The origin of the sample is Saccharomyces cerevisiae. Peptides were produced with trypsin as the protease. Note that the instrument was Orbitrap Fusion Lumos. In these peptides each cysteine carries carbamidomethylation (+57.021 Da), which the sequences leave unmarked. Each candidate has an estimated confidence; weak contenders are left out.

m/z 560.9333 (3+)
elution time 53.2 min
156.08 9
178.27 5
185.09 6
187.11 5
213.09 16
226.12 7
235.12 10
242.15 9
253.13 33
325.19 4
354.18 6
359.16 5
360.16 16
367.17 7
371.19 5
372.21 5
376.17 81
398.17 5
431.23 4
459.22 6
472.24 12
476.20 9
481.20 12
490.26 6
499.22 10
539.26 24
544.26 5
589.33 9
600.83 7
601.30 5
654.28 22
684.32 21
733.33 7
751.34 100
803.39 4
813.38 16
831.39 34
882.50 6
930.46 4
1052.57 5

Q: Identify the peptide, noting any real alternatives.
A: LQETPDFVPDGQTPH
ID confidence: 0.99

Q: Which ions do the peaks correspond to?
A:
156.08,y1
253.13,y2
354.18,y3
539.26,y5
654.28,y6
751.34,y7
376.17,y7(2+)
242.15,b2
371.19,b3
472.24,b4
684.32,b6
831.39,b7
930.46,b8
235.12,y2-18
733.33,y7-18
367.17,y7-18(2+)
813.38,b7-18
803.39,a7
185.09,int PD-28
213.09,int PD
359.16,int QET
360.16,int PDF
398.17,int PDGQ
459.22,int PDFV
499.22,int PDGQT

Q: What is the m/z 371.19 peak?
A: You are looking at b3 at m/z 371.19, which corresponds to the first 3 residues (LQE), charge 1+.

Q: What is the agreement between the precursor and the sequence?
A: Calculated m/z: 560.9336; error: -0.6 ppm.